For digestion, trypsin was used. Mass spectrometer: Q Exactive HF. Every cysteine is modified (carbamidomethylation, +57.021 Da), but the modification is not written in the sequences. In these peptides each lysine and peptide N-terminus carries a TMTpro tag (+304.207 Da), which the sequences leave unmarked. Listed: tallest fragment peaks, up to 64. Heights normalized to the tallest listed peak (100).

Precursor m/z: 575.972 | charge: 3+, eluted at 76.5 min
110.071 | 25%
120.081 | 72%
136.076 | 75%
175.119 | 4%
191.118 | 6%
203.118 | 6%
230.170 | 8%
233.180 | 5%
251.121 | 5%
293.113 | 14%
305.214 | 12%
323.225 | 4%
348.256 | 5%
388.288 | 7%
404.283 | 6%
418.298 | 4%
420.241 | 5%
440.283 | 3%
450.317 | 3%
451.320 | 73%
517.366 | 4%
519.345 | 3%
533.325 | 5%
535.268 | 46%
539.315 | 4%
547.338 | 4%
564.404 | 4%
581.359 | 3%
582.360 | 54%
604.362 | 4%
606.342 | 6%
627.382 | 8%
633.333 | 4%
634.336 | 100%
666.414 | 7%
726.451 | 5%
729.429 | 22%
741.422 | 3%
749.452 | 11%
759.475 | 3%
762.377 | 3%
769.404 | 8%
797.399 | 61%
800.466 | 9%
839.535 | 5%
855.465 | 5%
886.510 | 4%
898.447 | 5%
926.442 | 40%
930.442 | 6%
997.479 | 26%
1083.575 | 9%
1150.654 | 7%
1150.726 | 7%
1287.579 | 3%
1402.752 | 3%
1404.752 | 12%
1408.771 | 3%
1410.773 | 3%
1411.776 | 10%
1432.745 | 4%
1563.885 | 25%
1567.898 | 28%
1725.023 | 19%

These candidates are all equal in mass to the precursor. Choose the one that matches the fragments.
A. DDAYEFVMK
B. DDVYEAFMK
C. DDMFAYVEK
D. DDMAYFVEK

Choose B, DDVYEAFMK.

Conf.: 99%
Peak annotations:
120.081  Imm-F
136.076  Imm-Y
293.113  int. YE
305.214  whole tag
420.241  b(1)
451.320  y(1)
535.268  b(2)
582.360  y(2)
606.342  a(3)
634.336  b(3)
729.429  y(3)
769.404  a(4)
797.399  b(4)
800.466  y(4)
898.447  a(5)
926.442  b(5)
997.479  b(6)